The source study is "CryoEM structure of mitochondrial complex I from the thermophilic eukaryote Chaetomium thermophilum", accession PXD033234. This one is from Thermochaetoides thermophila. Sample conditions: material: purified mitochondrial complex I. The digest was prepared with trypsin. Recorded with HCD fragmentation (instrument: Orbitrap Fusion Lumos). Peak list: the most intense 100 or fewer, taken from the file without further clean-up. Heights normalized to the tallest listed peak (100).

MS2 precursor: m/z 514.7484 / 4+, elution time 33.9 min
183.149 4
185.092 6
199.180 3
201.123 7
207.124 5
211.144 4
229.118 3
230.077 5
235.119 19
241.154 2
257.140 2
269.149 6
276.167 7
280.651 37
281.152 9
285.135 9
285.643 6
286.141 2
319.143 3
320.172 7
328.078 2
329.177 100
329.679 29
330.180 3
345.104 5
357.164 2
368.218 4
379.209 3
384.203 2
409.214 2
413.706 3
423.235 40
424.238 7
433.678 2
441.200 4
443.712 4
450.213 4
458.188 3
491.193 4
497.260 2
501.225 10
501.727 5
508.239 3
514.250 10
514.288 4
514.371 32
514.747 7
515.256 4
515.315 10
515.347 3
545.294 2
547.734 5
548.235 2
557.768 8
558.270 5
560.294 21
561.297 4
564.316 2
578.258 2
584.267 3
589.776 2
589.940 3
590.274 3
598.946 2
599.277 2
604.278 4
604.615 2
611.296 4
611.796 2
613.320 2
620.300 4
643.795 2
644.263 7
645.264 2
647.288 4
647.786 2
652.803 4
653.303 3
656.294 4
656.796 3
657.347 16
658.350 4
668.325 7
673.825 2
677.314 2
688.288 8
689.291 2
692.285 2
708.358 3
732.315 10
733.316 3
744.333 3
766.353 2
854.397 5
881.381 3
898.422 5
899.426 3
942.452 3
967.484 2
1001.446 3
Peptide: no peptide assigned
Observed mass: 2054.964 Da